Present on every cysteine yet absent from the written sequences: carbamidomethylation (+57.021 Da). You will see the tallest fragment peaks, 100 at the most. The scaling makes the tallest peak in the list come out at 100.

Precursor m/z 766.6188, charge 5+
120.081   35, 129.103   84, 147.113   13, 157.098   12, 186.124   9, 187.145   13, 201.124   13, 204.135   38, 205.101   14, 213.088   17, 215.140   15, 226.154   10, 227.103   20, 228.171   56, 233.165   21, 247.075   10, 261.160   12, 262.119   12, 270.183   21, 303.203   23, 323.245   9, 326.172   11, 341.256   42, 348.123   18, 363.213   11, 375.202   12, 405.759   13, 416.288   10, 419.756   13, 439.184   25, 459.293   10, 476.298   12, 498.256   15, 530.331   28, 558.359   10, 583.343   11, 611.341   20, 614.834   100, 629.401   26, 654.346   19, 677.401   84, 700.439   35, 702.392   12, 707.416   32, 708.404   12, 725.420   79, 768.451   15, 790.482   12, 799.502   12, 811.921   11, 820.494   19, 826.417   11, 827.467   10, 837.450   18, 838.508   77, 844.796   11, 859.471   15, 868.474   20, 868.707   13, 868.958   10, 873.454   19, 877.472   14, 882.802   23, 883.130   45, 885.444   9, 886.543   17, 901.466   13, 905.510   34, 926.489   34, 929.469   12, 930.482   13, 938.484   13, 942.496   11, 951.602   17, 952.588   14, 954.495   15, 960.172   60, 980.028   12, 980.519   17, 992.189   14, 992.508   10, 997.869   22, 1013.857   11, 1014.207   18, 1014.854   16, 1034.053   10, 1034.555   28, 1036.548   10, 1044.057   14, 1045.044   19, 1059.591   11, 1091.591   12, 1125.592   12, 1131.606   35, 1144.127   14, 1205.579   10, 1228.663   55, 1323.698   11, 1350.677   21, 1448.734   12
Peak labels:
m/z 120.081: F immonium
m/z 129.103: y1-H2O
m/z 147.113: y1
m/z 157.098: internal-VG
m/z 186.124: y2-H2O
m/z 187.145: internal-TI-CO
m/z 201.124: internal-TV
m/z 204.135: y2
m/z 215.140: internal-TI
m/z 226.154: internal-PK
m/z 227.103: internal-PE
m/z 228.171: b2
m/z 233.165: internal-IF-CO
m/z 247.075: internal-MD
m/z 261.160: internal-IF
m/z 262.119: internal-FN
m/z 270.183: internal-LVG
m/z 303.203: y3
m/z 323.245: b3-H2O
m/z 341.256: b3
m/z 348.123: internal-TMD
m/z 363.213: b7²⁺
m/z 375.202: internal-IFN
m/z 416.288: y4
m/z 419.756: b8²⁺
m/z 439.184: internal-PPED
m/z 476.298: b9²⁺
m/z 498.256: internal-PEGTI
m/z 530.331: y5
m/z 583.343: b11-H2O²⁺
m/z 611.341: internal-PEGTIL
m/z 614.834: y11²⁺
m/z 677.401: y6
m/z 707.416: b7-H2O
m/z 725.420: b7
m/z 790.482: y7
m/z 820.494: b8-H2O
m/z 837.450: y15²⁺
m/z 838.508: b8
m/z 882.802: y24³⁺
m/z 883.130: y24³⁺ iso1
m/z 905.510: y8
m/z 926.489: y25³⁺
m/z 930.482: y17²⁺
m/z 960.172: y26³⁺
m/z 980.028: y18²⁺
m/z 997.869: y27³⁺
m/z 1013.857: b28³⁺
m/z 1034.555: y9
m/z 1044.057: y19²⁺
m/z 1131.606: y10
m/z 1144.127: y21²⁺
m/z 1228.663: y11
m/z 1323.698: y24²⁺
m/z 1448.734: y13
ID: VKIPEGTILTMDMLTVKVGEPKGYPPEDIFNLVGK
Confidence in the match: firm, 99%
Elemental formula: C175H286N40O51S2
Explained intensity: 70%
From protein: N-acetylneuraminate-9-phosphate synthase (NANS, Q9NR45)
Taxon: Homo sapiens
Neutral mass: 3828.058 Da
Residues the ladder does not order: V1-K2, P4-T7, D12-L14, T15-V16, G19-E20, P21-K22, G23-Y24

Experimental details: organism=Homo sapiens. Protease: trypsin. Fragmented by HCD.